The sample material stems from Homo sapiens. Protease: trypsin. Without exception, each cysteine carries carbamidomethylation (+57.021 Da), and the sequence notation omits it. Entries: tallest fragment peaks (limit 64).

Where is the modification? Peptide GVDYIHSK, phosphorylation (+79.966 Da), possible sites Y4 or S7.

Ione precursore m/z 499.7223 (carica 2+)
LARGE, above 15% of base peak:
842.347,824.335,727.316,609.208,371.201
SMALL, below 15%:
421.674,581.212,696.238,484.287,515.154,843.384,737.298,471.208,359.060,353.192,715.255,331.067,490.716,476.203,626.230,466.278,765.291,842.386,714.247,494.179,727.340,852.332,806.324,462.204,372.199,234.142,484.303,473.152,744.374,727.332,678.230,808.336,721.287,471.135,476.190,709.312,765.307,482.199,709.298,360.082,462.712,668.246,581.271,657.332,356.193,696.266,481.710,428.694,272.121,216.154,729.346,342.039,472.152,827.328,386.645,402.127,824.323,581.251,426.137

Site: Y4. Peptide: GVDY(ph)IHSK. The ions y3 at 371.201, y4 at 484.287 and b4 at 515.154 fit Y4 and not S7.

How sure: confident, 99%
Assigned peaks: 234.142 (y2); 371.201 (y3); 484.287 (y4); 727.316 (y5); 842.347 (y6); 421.674 (y6 2+); 471.208 (y7 2+); 272.121 (b3); 515.154 (b4); 765.291 (b6); 852.332 (b7); 353.192 (y3-H2O); 466.278 (y4-H2O); 709.312 (y5-H2O); 824.335 (y6-H2O); 462.204 (y7-H2O 2+); 737.298 (a6); 490.716 (prec-H2O 2+); 331.067 (DY(ph)-CO internal); 359.060 (DY(ph) internal); 494.179 (Y(ph)IH internal); 581.212 (Y(ph)IHS internal); 609.208 (DY(ph)IH internal)